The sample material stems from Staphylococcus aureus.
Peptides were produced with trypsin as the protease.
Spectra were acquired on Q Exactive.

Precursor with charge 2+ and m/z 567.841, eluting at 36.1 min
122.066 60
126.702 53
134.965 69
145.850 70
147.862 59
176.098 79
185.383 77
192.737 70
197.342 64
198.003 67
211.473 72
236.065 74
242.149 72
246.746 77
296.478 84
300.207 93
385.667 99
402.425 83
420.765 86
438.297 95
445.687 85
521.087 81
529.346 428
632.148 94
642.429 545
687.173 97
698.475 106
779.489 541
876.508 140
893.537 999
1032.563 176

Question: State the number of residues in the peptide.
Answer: 9 residues.

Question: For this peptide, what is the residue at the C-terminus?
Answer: Arginine (R).

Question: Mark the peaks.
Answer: b2 242.149, y4 529.346, y5 642.429, y6 779.489, y7-NH3 876.508, y7 893.537

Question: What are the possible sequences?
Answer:
1. LQNHLIQLR | almost certain, 99%

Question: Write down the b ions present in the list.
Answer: b2.